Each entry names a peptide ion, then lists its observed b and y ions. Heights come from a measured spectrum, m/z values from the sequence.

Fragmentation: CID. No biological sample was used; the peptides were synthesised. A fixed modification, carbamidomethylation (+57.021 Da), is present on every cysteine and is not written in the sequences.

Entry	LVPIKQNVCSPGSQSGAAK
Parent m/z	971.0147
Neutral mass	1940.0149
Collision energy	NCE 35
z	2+
|| Peak m/z || I(rel) || assignment ||
|| 433.241 || 3 || y5 ||
|| 648.331 || 1 || y7 ||
|| 679.450 || 3 || b6 ||
|| 705.353 || 1 || y8 ||
|| 759.870 || 18 || y15^2 ||
|| 793.493 || 3 || b7 ||
|| 802.405 || 24 || y9 ||
|| 864.939 || 100 || y17^2 ||
|| 889.437 || 15 || y10 ||
|| 892.561 || 7 || b8 ||
|| 897.962 || 1 || b18^2 ||
|| 914.473 || 3 || y18^2 ||
|| 1049.468 || 22 || y11 ||
|| 1052.592 || 3 || b9 ||
|| 1139.624 || 6 || b10 ||
|| 1148.536 || 7 || y12 ||
|| 1262.579 || 12 || y13 ||
|| 1390.638 || 12 || y14 ||
|| 1518.733 || 3 || y15 ||
|| 1728.870 || 1 || y17 ||

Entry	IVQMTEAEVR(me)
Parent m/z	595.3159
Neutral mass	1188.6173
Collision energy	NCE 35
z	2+
|| Peak m/z || I(rel) || assignment ||
|| 189.135 || 7 || y1 ||
|| 213.160 || 10 || b2 ||
|| 288.203 || 16 || y2 ||
|| 341.218 || 31 || b3 ||
|| 359.690 || 4 || y6^2 ||
|| 417.246 || 17 || y3 ||
|| 472.259 || 14 || b4 ||
|| 488.283 || 29 || y4 ||
|| 489.240 || 100 || y8^2 ||
|| 538.774 || 11 || y9^2 ||
|| 573.307 || 17 || b5 ||
|| 617.325 || 30 || y5 ||
|| 702.349 || 12 || b6 ||
|| 718.373 || 48 || y6 ||
|| 773.386 || 8 || b7 ||
|| 849.413 || 56 || y7 ||
|| 902.429 || 9 || b8 ||
|| 977.472 || 45 || y8 ||
|| 1001.497 || 10 || b9 ||
|| 1076.541 || 1 || y9 ||

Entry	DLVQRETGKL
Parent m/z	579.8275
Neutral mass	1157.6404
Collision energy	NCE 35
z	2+
|| Peak m/z || I(rel) || assignment ||
|| 229.118 || 32 || b2 ||
|| 260.197 || 8 || y2 ||
|| 317.218 || 9 || y3 ||
|| 328.187 || 10 || b3 ||
|| 416.238 || 9 || y7^2 ||
|| 418.266 || 18 || y4 ||
|| 450.233 || 1 || b8^2 ||
|| 456.245 || 9 || b4 ||
|| 465.772 || 55 || y8^2 ||
|| 514.280 || 14 || b9^2 ||
|| 522.314 || 100 || y9^2 ||
|| 547.309 || 10 || y5 ||
|| 612.346 || 12 || b5 ||
|| 703.410 || 21 || y6 ||
|| 741.389 || 44 || b6 ||
|| 831.468 || 31 || y7 ||
|| 842.437 || 49 || b7 ||
|| 899.458 || 53 || b8 ||
|| 930.537 || 18 || y8 ||
|| 1027.553 || 9 || b9 ||

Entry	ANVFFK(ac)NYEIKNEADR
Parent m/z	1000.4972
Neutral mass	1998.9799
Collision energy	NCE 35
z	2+
|| Peak m/z || I(rel) || assignment ||
|| 285.156 || 4 || b3 ||
|| 290.146 || 2 || y2 ||
|| 361.183 || 16 || y3 ||
|| 432.224 || 9 || b4 ||
|| 487.749 || 2 || y8^2 ||
|| 490.226 || 15 || y4 ||
|| 513.756 || 1 || b8^2 ||
|| 569.280 || 2 || y9^2 ||
|| 578.277 || 1 || b9^2 ||
|| 579.293 || 11 || b5 ||
|| 604.269 || 59 || y5 ||
|| 634.819 || 2 || b10^2 ||
|| 698.867 || 3 || b11^2 ||
|| 711.355 || 22 || y11^2 ||
|| 732.363 || 80 || y6 ||
|| 749.398 || 18 || b6 ||
|| 784.889 || 48 || y12^2 ||
|| 820.409 || 1 || b13^2 ||
|| 845.448 || 73 || y7 ||
|| 855.928 || 1 || b14^2 ||
|| 858.423 || 96 || y13^2 ||
|| 863.441 || 10 || b7 ||
|| 907.957 || 53 || y14^2 ||
|| 913.441 || 5 || b15^2 ||
|| 964.979 || 9 || y15^2 ||
|| 974.490 || 51 || y8 ||
|| 1026.504 || 14 || b8 ||
|| 1137.553 || 58 || y9 ||
|| 1155.547 || 14 || b9 ||
|| 1251.596 || 100 || y10 ||
|| 1268.631 || 19 || b10 ||
|| 1396.726 || 4 || b11 ||
|| 1421.702 || 53 || y11 ||
|| 1510.769 || 6 || b12 ||
|| 1568.770 || 38 || y12 ||
|| 1639.812 || 11 || b13 ||
|| 1710.849 || 2 || b14 ||
|| 1715.839 || 10 || y13 ||
|| 1825.875 || 23 || b15 ||